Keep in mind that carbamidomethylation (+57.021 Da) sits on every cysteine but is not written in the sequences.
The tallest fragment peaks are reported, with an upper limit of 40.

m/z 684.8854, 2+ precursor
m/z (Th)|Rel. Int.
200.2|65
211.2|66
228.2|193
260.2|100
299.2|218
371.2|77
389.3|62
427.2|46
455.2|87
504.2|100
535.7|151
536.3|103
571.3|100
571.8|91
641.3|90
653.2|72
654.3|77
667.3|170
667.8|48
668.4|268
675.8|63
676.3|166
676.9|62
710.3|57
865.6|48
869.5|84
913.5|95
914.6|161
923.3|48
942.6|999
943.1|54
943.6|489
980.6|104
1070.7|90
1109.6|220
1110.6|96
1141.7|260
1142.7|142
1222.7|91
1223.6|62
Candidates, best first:
* VQAKPELVDEIK | high, 99%
Formula: C61H105N15O20 | Monoisotopic mass: 1367.7660 Da | Error: -7.1 ppm | Bond coverage: 7 of 11 | Protein match: WIBG Mago-binding domain-containing protein (AB1Y20_016463, A0AB34IFY5) | Protein positions: 241-252 | Residues the ladder does not order: V1-Q2, P5-V8
What each peak is: 260.2 [y2], 389.3 [y3], 504.2 [y4], 942.6 [y8], 1070.7 [y9], 535.7 [y9^2], 1141.7 [y10], 571.3 [y10^2], 228.2 [b2], 299.2 [b3], 427.2 [b4], 865.6 [b8], 980.6 [b9], 1109.6 [b10], 1222.7 [b11], 371.2 [y3-18], 211.2 [b2-17], 200.2 [a2], 675.8 [prec-18^2], 1110.6 [b10 M+1], 1142.7 [y10 M+1], 1223.6 [b11 M+1]

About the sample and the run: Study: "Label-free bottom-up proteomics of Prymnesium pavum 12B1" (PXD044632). In terms of species, the sample is from Prymnesium parvum. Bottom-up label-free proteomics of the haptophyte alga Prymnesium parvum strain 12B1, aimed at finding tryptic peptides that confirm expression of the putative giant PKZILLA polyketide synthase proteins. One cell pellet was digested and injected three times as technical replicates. Lyophilized cells lysed in urea/SDS buffer, sonicated, reduced (DTT), alkylated (IAA), trypsin digested; nanoLC C18 (150 mm) 183-min gradient, Orbitrap Fusion positive mode, data-dependent HCD with ion-trap MS2. Conditions of this sample: strain: 12B1; material: lyophilized cell pellet; extract: tryptic peptides (urea/SDS lysate). Enzyme: trypsin. Acquisition: CID on Orbitrap Fusion. The fragment scans are low resolution (about ±0.5 m/z).